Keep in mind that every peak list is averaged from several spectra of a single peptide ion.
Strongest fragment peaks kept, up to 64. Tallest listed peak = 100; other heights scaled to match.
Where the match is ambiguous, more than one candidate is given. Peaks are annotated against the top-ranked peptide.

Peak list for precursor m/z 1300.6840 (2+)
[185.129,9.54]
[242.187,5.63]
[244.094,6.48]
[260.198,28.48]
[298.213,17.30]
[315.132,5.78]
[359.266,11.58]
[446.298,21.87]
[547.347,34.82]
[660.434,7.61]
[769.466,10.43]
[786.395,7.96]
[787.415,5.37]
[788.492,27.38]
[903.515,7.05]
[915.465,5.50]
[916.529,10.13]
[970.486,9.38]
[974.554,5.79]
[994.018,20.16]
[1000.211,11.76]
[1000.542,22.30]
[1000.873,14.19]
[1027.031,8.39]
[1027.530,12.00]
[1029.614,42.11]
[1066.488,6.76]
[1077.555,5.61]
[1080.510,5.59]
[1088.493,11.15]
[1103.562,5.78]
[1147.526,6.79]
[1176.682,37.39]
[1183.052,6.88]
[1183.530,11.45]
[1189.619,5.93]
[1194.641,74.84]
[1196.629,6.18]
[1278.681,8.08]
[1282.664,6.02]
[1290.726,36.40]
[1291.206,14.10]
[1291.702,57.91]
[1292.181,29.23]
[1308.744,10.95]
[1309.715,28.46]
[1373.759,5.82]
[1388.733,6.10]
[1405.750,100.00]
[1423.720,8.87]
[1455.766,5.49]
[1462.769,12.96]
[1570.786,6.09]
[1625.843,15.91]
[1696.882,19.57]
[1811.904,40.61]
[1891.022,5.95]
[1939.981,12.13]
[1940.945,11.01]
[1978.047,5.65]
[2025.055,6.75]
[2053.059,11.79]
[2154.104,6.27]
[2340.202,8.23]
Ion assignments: [(185.129, "b2"), (242.187, "y2-H2O"), (244.094, "internal DQ"), (260.198, "y2"), (298.213, "b3"), (315.132, "internal ADQ"), (359.266, "y3"), (446.298, "y4"), (547.347, "y5"), (660.434, "y6"), (769.466, "b7"), (788.492, "y7"), (903.515, "y8"), (916.529, "b8"), (974.554, "y9"), (1029.614, "b9"), (1176.682, "b10"), (1194.641, "y11"), (1291.702, "b11"), (1292.181, "parent-NH3^2"), (1388.733, "b12-H2O"), (1940.945, "b17")]
Candidate sequences:
- ALIVTDRFLFN(+0.98)N(+0.98)GYADQITSVLK, fairly high, 90%
Mods: deamidation on N11 and deamidation on N12; Theoretical neutral mass: 2599.3534 Da; Matched intensity: 45%; Cleavages seen: 16 of 22; Taxon: Escherichia coli

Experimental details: Sample source (organism): Escherichia coli. The method of fragmentation was HCD.